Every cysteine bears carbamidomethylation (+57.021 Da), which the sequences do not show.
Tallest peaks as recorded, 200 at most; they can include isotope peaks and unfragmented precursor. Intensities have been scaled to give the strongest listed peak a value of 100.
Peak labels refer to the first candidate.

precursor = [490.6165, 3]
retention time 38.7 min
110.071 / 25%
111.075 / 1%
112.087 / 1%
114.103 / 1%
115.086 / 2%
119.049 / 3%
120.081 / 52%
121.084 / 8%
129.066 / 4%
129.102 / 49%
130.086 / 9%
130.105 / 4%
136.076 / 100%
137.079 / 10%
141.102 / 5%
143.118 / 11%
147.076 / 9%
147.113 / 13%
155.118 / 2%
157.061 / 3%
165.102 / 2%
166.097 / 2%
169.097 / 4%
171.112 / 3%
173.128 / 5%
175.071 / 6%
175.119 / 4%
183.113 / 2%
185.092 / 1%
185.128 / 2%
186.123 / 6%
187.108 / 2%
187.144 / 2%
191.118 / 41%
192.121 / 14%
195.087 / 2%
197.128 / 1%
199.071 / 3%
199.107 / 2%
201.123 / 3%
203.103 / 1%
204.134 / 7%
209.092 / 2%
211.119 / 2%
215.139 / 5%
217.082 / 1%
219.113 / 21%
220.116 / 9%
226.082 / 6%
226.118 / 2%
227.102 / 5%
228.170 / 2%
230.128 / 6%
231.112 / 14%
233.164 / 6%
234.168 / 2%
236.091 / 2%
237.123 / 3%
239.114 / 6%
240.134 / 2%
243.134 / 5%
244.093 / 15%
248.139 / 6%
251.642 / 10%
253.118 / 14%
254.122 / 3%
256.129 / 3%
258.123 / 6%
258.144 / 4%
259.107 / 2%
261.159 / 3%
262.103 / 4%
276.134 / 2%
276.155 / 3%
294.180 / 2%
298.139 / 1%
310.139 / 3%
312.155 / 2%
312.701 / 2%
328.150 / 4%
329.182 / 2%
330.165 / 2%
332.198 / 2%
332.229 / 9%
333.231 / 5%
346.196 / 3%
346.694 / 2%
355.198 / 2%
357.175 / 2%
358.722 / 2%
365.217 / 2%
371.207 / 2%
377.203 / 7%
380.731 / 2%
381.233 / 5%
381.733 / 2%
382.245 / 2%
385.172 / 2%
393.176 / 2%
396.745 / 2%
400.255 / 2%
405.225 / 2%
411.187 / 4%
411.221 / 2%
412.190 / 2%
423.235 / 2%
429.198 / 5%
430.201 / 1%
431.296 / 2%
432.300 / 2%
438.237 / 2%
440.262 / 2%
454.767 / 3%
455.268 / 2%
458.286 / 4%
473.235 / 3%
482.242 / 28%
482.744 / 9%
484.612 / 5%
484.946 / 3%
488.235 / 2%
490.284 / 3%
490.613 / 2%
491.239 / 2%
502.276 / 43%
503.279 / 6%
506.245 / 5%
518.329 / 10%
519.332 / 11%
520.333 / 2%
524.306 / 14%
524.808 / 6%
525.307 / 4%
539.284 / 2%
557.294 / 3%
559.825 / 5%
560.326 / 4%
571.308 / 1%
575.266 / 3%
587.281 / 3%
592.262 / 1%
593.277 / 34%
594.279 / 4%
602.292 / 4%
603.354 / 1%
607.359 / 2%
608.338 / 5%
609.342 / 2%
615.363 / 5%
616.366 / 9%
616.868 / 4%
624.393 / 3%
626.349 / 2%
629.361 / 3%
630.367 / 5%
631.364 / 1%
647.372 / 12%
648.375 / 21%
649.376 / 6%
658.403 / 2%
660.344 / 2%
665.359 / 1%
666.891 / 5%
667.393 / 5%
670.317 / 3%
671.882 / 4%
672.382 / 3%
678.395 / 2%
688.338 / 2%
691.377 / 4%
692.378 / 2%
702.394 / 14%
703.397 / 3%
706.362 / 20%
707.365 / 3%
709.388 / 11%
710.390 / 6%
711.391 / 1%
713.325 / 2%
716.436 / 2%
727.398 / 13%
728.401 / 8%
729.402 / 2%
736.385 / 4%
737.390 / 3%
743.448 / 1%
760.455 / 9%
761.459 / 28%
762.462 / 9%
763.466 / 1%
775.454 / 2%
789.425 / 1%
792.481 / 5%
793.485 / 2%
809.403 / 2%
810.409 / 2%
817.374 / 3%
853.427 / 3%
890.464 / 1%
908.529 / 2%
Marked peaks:
m/z 110.071: H immonium
m/z 111.075: H immonium 13C
m/z 112.087: R-17 immonium
m/z 175.119: y1
m/z 211.119: a2
m/z 239.114: b2
m/z 251.642: b5-18^2+
m/z 312.701: y5^2+
m/z 396.745: y7^2+
m/z 405.225: b4-18
m/z 423.235: b4
m/z 440.262: y8^2+
m/z 484.612: p-18^3+
m/z 484.946: p-18^3+ 13C
m/z 490.613: p^3+
m/z 502.276: b5-18
m/z 503.279: b5-18 13C
m/z 524.306: y10^2+
m/z 524.808: y10^2+ 13C
m/z 525.307: y10^2+ 13C2
m/z 559.825: y11^2+
m/z 560.326: y11^2+ 13C
m/z 616.366: y12^2+
m/z 616.868: y12^2+ 13C
m/z 624.393: y5
m/z 660.344: b7-18
m/z 666.891: y13^2+
m/z 667.393: y13^2+ 13C
m/z 775.454: y7-17
m/z 792.481: y7
m/z 793.485: y7 13C
Suggested sequence: HTLAPASPAPVRPR
Chance of being right: 0.70

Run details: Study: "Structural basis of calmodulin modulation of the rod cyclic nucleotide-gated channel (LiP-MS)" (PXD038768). Sample organism: Bos taurus. The sample: material: rod outer segment membranes. Enzyme used for proteolysis: trypsin. Spectra were recorded on Orbitrap Exploris 480 using HCD fragmentation.